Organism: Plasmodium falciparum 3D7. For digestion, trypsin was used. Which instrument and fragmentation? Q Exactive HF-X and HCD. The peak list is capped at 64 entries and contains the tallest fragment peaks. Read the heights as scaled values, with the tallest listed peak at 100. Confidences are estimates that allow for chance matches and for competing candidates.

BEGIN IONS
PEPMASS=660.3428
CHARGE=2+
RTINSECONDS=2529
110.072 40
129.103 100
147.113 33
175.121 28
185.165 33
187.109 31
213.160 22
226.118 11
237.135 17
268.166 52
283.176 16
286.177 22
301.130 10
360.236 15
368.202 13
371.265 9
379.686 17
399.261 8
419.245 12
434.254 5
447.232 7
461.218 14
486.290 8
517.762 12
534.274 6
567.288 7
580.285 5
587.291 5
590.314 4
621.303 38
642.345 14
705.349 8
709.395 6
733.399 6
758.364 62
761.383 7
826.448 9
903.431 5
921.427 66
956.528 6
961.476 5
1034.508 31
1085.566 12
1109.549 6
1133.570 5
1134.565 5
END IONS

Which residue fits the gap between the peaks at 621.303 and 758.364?
Here the gap is 137.061, a match for histidine (H) with its residue mass of 137.059.

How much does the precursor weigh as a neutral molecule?
Subtract 1.00728 from the m/z and multiply the result by 2: 1318.671 Da.

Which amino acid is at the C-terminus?
Arginine, i.e. R.

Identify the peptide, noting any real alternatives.
  VSVIYHSDMIR | almost certain

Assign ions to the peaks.
immonium H 110.072; y1 175.121; int VI-CO 185.165; b2 187.109; int VI 213.160; b3-H2O 268.166; b3 286.177; int YH 301.130; a4 371.265; y6^2 379.686; b4 399.261; y3 419.245; y7^2 461.218; y8^2 517.762; y4 534.274; y9^2 567.288; y5 621.303; y6 758.364; y7 921.427; y8 1034.508; y9 1133.570; y9+i 1134.565

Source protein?
Serine/threonine-protein phosphatase PGAM5, mitochondrial (PF3D7_0413500, Q8I1V2), residues 150 to 160.

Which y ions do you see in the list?
y1, y3, y4, y5, y6, y7, y8 and y9.